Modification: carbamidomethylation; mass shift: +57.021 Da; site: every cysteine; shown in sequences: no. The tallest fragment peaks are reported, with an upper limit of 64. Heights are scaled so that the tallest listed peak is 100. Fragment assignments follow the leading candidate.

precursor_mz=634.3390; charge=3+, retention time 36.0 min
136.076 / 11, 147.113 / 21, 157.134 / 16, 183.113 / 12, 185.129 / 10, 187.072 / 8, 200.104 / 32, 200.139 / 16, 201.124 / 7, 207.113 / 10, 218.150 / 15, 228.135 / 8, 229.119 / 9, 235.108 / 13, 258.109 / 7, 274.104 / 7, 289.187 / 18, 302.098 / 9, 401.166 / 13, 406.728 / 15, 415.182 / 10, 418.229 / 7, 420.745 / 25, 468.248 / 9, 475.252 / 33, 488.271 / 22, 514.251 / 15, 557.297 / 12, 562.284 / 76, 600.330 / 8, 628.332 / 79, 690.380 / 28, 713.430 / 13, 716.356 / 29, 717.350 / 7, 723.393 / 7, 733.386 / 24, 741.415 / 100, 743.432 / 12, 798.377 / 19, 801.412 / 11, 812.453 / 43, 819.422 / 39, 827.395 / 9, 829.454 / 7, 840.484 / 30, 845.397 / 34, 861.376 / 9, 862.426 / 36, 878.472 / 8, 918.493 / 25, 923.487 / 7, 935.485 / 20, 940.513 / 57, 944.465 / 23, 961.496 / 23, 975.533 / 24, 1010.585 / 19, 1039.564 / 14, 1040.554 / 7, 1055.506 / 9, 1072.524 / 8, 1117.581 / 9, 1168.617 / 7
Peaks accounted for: 147.113 (y1 +K); 218.150 (y2 +A); 289.187 (y3 +A); 418.229 (y4 +E); 475.252 (y5 +G); 562.284 (y6 +S); 733.386 (y7 +K(+43.01)); 862.426 (y8 +E); 961.496 (y9 +V); 557.297 (b5); 628.332 (b6 +A); 741.415 (b7 +I); 812.453 (b8 +A); 406.728 (b8++); 940.513 (b9 +Q); 1168.617 (b11 +VE); 200.139 (y2-H2O); 201.124 (y2-NH3); 716.356 (y7-NH3); 845.397 (y8-NH3); 944.465 (y9-NH3); 1072.524 (y10-NH3); 923.487 (b9-NH3); 157.134 (internal AI-CO); 185.129 (internal AI); 187.072 (internal DA); 200.104 (internal AQ); 228.135 (internal QV); 229.119 (internal VE); 258.109 (internal GEA); 274.104 (internal SGE); 302.098 (internal DDA); 401.166 (internal VDDA); 415.182 (internal DDAI)
Proposed peptide: KVVDDAIAQVEK(+43.01)SGEAAK (highly likely, 90%)
Mods: carbamylation on K12 | Chemical formula: C80H137N23O30 | Theoretical neutral mass: 1899.9902 Da | Error: +2.6 ppm | Matched intensity: 64% | Bond coverage: 13 of 17 | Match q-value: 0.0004 | Neutral mass: 1899.995 Da | Stretches of unproven order: K1-D5

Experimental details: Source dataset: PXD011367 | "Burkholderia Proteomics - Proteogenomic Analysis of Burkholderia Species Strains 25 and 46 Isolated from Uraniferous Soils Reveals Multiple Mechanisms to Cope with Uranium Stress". The sample analysed here came from Burkholderia sp. H5.7(2011). Two Burkholderia strains isolated from uranium-contaminated soil were grown in microcosms with or without uranyl nitrate to study how they cope with uranium stress. Cell proteomes from treated and untreated cultures at day 1, the time of maximum uranium depletion, were compared by label-free shotgun proteomics alongside genome sequencing. Sample details: strain: SRS-46; genome: SAMN08567954; material: cells; treatment: untreated (no uranium); dose: 0 µM uranium; time: 1 day; medium: 4 M medium with 0.04% yeast extract. The digesting enzyme was trypsin. What were the spectra measured on? Q Exactive.